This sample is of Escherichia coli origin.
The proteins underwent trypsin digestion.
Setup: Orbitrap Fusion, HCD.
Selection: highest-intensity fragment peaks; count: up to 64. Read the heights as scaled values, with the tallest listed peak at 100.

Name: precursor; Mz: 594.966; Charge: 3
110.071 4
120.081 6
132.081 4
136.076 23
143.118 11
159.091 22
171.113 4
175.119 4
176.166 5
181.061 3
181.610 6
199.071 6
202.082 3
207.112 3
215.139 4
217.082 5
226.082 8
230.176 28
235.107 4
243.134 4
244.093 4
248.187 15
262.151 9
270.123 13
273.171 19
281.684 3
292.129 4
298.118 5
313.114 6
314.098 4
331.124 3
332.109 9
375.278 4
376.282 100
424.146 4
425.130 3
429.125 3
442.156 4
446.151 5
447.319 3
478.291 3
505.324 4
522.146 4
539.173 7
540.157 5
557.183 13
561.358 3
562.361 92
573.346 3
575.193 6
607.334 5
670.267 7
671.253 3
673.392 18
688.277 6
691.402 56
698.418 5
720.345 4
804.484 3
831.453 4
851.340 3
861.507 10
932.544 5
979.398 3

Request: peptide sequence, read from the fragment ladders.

For precursor m/z 594.966 and charge 3+: neutral mass 1781.876 Da.

y ions in order from the C-terminus, measured from water plus a proton (19.018):
y1 376.282: +357.264 = K(+229.16)
y2 562.361: +186.079 = W
y3 691.402: +129.041 = E
y4 804.484: +113.082 = L/I
y5 861.507: +57.023 = G
y6 932.544: +71.037 = A
MH+ minus the last y ion: 850.34 = a gap, left open

The b series goes from the N-terminus, and its starting value is a proton (1.007):
b2 244.093: +243.086 = a gap that could be D + Q, or E + N, or G + W
b3 331.124: +87.031 = S
b5 575.193: +244.069 = a gap that could be D + E, or M(+15.99) + P
b6 688.277: +113.084 = L/I
b7 851.340: +163.063 = Y
b? 979.398: +128.058 = a gap that could be Q, or A + G

Result: [243.086]S[244.069]LYAGLEWK[TMT6plex], incomplete where a mass is shown. Each L may be isoleucine.

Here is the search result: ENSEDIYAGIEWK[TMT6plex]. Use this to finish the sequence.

Gap 243.086 -> EN (243.086)
Gap 244.069 -> ED (244.070)
The peptide's calculated mass is 1781.867 Da.

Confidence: very strong
Fragment matches: 376.282 is y1; 562.361 is y2; 691.402 is y3; 136.076 is imm(Y); 159.091 is imm(W); 273.171 is y2-NH3(2+); 673.392 is y3-H2O; 557.183 is b5-H2O; 143.118 is internal-GI-CO; 861.507 is y5; 332.109 is internal-SED; 226.082 is b2-H2O; 670.267 is b6-H2O; 688.277 is b6; 199.071 is internal-SE-H2O; 575.193 is b5; 313.114 is b3-H2O; 446.151 is internal-NSED; 932.544 is y6; 217.082 is internal-SE; 235.107 is internal-YA; 243.134 is internal-IE; 314.098 is b3-NH3; 244.093 is b2; 292.129 is internal-YAG; 215.139 is internal-IE-CO; 171.113 is internal-GI; 442.156 is b4-H2O; 207.112 is internal-YA-CO; 851.340 is b7; 202.082 is internal-NS; 331.124 is b3; 671.253 is b6-NH3; 804.484 is y4; 979.398 is b9; 281.684 is y2(2+)